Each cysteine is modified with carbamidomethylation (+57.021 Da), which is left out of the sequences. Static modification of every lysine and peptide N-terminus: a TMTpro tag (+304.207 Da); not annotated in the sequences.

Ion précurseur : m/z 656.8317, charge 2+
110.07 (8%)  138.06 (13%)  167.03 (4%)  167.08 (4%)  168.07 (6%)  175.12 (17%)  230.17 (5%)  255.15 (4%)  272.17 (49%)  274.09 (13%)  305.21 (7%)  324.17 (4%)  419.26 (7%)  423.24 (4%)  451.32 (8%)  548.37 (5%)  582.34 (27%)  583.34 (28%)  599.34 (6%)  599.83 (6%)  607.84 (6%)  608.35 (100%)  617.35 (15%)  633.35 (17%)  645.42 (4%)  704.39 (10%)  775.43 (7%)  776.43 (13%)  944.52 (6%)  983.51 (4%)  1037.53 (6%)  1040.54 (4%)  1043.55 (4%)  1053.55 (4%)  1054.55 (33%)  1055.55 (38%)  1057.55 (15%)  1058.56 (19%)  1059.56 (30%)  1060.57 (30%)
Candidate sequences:
1. NVDAAVS[+79.9663]PR | very high, 99%
Formula: C46[13C]7H91N14[15N]2O20P; Theoretical neutral mass: 1311.6509 Da; Backbone bonds with an ion: 6 of 8; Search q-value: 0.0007; Protein: Msx2-interacting protein (SPEN, Q96T58); Protein positions: 2095-2103; Organism: Homo sapiens; Precursor neutral mass: 1311.649 Da; Residues whose order the peaks leave open: V2-D3, V6-S7
Marked peaks: {"y1": 175.12, "y2-NH3": 255.15, "y2": 272.17, "whole tag": 305.21, "b1": 419.26, "y6-H3PO4": 582.34, "p-H3PO4++": 607.84, "b3": 633.35, "b4": 704.39, "b5": 775.43}

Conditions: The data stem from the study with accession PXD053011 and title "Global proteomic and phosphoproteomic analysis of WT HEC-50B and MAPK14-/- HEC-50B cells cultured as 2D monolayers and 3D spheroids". The sample derives from Homo sapiens. Recorded for this sample: strain: HEC-50B; material: cells; time: 12 days culture; extract: phosphopeptides (Fe-NTA enrichment); mixed conditions: wild type and MAPK14 knockout, 2D monolayer and 3D spheroid; fraction: 4. The digesting enzyme was trypsin. How were the spectra acquired? On Orbitrap Exploris 480, using HCD.